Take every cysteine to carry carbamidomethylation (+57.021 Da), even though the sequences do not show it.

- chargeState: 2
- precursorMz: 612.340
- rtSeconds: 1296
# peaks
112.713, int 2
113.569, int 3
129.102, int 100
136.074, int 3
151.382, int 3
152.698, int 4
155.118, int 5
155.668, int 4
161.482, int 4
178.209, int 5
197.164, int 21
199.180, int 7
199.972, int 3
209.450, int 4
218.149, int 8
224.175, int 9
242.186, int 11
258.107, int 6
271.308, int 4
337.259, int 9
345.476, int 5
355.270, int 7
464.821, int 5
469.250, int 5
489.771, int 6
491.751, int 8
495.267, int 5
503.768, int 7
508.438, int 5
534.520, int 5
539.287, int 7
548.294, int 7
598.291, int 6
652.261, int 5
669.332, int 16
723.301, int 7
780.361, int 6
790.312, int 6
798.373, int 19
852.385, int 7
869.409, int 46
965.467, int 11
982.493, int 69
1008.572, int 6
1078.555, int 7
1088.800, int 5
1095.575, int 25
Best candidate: KLLAEAENHAK, probability 0.99
PTMs: none | Species: Flavobacterium johnsoniae | Residues whose order the peaks leave open: N8-H9
Peaks accounted for: y1-H2O+ = 129.102, y2+ = 218.149, b2-H2O+ = 224.175, b2+ = 242.186, b3-H2O+ = 337.259, b3+ = 355.270, y4+ = 469.250, y9++ = 491.751, b9++ = 503.768, b10++ = 539.287, y10++ = 548.294, y5+ = 598.291, y6+ = 669.332, y7-H2O+ = 780.361, y7+ = 798.373, y8-NH3+ = 852.385, y8+ = 869.409, y9-NH3+ = 965.467, y9+ = 982.493, y10-NH3+ = 1078.555, y10+ = 1095.575

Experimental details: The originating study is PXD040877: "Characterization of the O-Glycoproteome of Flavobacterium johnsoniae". Sample organism: Flavobacterium johnsoniae UW101. Conditions of this sample: strain: UW101; extract: SDS-PAGE gel bands, trypsin digest. Proteolysis was carried out with trypsin. The spectra were recorded on Orbitrap Fusion Lumos.